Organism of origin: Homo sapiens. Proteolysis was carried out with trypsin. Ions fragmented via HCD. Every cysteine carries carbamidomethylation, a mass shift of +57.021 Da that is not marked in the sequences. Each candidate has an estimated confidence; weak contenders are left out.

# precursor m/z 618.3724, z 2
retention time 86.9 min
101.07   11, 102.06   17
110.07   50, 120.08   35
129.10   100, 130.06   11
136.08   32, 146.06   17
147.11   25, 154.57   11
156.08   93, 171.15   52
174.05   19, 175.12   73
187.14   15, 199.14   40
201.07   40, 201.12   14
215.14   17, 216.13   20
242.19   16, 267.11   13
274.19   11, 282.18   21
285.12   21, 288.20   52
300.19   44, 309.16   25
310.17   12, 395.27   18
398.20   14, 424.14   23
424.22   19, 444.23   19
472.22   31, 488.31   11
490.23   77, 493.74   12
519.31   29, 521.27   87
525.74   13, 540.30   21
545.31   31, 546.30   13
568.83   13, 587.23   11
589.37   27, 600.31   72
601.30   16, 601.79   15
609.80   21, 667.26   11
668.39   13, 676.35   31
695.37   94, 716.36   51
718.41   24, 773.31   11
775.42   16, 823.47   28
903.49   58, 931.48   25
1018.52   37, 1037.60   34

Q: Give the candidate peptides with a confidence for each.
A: {"VVTLKPTVLEH": "99%"}

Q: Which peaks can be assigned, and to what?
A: 695.37: y6, 156.08: y1, 171.15: a2, 110.07: immonium H, 300.19: b3, 199.14: b2, 1037.60: y9, 519.31: y9++, 823.47: y7, 540.30: internal PTVLE, 282.18: b3-H2O, 285.12: y2, 395.27: b4-H2O, 102.06: immonium E, 398.20: y3, 267.11: y2-H2O, 568.83: y10++

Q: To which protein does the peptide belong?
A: Titin (TTN, Q8WZ42), residues 30611 to 30621.